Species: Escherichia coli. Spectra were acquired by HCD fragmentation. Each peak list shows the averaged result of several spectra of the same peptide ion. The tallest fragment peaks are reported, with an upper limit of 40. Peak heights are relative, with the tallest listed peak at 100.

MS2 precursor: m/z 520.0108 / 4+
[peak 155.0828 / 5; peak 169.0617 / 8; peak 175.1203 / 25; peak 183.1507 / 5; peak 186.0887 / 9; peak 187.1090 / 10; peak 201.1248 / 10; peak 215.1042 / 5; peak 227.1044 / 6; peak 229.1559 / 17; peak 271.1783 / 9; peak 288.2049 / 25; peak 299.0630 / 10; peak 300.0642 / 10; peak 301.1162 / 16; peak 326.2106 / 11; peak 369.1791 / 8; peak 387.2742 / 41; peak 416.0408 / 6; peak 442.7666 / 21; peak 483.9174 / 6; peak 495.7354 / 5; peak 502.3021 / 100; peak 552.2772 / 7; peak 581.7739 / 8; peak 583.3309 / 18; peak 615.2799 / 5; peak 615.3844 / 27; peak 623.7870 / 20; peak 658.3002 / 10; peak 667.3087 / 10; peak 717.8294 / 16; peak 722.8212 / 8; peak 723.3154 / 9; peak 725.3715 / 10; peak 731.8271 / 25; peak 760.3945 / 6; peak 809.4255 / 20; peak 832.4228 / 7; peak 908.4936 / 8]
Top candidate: ANDIDVPAALIDSEIDVLR, carrying a potassium ion in place of a proton (+37.956 Da) at an undetermined site, almost certain, 99%
Source protein: Trigger factor (tig, P0A850); Position in protein: 297-315; Species: Escherichia coli
Assignments: 502.3021 y4, 387.2742 y3, 615.3844 y5, 175.1203 y1, 288.2049 y2, 301.1162 b3, 187.1090 internal DV-CO, 186.0887 b2, 271.1783 y2-NH3, 169.0617 b2-NH3, 832.4228 y15^2, 215.1042 internal DV